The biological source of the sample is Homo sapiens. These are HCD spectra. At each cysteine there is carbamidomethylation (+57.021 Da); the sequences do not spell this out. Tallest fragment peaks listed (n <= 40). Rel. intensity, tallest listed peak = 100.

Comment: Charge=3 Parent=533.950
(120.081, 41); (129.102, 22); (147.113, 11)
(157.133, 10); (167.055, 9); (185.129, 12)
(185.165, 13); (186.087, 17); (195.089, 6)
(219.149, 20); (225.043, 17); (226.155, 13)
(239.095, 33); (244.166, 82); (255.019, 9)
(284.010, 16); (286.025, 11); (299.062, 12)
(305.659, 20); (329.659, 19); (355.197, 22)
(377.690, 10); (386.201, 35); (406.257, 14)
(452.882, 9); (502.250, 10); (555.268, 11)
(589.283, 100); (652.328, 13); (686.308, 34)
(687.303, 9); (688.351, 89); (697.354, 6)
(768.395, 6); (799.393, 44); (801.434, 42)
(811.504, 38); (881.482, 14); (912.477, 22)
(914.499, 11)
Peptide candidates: {"FVGHNMLLVSEEPK": "90%"}
Modifications: none
Molecular formula: C72H114N18O21S
Calculated monoisotopic mass: 1598.8127 Da
Share of listed intensity explained: 61%
Bonds covered: 8 of 13
Species: Homo sapiens
Observed mass: 1598.828 Da
Order not shown by the fragments: F1-N5
Interpreted peaks: 147.11 -> y1, 244.17 -> y2, 502.25 -> y4, 589.28 -> y5, 688.35 -> y6, 801.43 -> y7, 555.27 -> b5, 686.31 -> b6, 799.39 -> b7, 912.48 -> b8, 129.10 -> y1-H2O, 226.16 -> y2-H2O, 355.20 -> y3-H2O, 219.15 -> a2, 195.09 -> internal GH, 120.08 -> F immonium